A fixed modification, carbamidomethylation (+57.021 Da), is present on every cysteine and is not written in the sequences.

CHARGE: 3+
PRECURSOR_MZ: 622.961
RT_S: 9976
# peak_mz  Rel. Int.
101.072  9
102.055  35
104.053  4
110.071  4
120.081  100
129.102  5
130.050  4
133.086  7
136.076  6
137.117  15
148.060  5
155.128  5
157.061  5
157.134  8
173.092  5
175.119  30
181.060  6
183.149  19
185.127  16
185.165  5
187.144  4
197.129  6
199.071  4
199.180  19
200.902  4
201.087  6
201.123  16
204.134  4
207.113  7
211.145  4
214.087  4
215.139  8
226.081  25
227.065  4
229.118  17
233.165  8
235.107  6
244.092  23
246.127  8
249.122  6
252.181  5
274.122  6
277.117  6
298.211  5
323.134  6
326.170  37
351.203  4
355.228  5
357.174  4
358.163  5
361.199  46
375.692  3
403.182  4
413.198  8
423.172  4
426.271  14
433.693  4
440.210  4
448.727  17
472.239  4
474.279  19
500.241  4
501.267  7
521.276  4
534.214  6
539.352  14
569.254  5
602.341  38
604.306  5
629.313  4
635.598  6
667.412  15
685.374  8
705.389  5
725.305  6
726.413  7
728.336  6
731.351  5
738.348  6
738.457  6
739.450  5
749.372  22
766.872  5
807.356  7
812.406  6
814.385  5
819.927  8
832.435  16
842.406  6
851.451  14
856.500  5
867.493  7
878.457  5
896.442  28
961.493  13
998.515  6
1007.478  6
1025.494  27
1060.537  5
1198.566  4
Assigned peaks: 175.119 is y1 +R | 361.199 is y2 +W | 474.279 is y3 +I | 602.341 is y4 +Q | 749.372 is y5 +M(ox) | 896.442 is y6 +F | 448.727 is y6^2 | 1025.494 is y7 +E | 812.406 is y13^2 | 244.092 is b2 +EN | 569.254 is b5 +PLD | 842.406 is b8 +SSV | 685.374 is y5-CH4SO | 440.210 is y6-NH3^2 | 961.493 is y7-CH4SO | 1007.478 is y7-H2O | 226.081 is b2-H2O | 227.065 is b2-NH3 | 323.134 is b3-H2O | 725.305 is b7-H2O | 102.055 is a1 | 183.149 is internal-PL-CO | 201.123 is internal-LD-CO | 211.145 is internal-PL | 229.118 is internal-LD | 249.122 is internal-EF-CO | 277.117 is internal-EF | 326.170 is internal-PLD | 403.182 is internal-LDSS | 423.172 is internal-FM(ox)Q | 101.072 is imm. Q | 104.053 is imm. M | 120.081 is imm. F
Peptide: ENPLDSSVEFM(ox)QIWR
How sure: 99%
Also possible: none found
Formula: C82H123N21O27S | Calculated mass: 1865.8618 Da | Explained intensity: 58% | Taxon: Homo sapiens | Order not shown by the fragments: E1-N2, P3-D5, S6-V8

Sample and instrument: Sample origin: Homo sapiens. The proteins had been digested by trypsin. Peptide fragmentation: HCD.